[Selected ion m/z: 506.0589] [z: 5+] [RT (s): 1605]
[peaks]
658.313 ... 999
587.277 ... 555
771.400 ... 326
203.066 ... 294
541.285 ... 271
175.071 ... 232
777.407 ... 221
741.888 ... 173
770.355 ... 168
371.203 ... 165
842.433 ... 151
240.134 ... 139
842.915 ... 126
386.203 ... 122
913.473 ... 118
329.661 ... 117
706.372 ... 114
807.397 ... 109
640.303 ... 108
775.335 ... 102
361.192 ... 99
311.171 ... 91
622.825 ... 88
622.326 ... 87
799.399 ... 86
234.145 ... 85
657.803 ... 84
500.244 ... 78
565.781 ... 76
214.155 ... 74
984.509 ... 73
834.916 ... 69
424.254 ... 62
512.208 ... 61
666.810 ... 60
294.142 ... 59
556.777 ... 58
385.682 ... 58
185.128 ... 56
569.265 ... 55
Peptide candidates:
1. SDGPFRDSDNKILPAAALASEHSK (0.99)
Modifications: none; Chemical formula: C108H172N32O38; Intensity explained: 78%; Backbone bonds with an ion: 13 of 23; Precursor neutral mass: 2525.258 Da
What each peak is: a2 (175.071), internal AL (185.128), b2 (203.066), y2 (234.145), internal PAA (240.134), y5²⁺ (294.142), internal PAAA (311.171), y6²⁺ (329.661), y11³⁺ (361.192), y3 (371.203), y7²⁺ (386.203), internal PAAAL (424.254), y4 (500.244), y11²⁺ (541.285), y5-H2O (569.265), y5 (587.277), y6-H2O (640.303), b12-H2O²⁺ (657.803), y6 (658.313), b12²⁺ (666.810), y7 (771.400), b7 (775.335), b15²⁺ (807.397), y8 (842.433), b16²⁺ (842.915), y9 (913.473), y10 (984.509)

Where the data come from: Sample from Homo sapiens. The sample: strain: HEK293T; material: cells. Protein cleavage by trypsin. The data were collected using HCD fragmentation.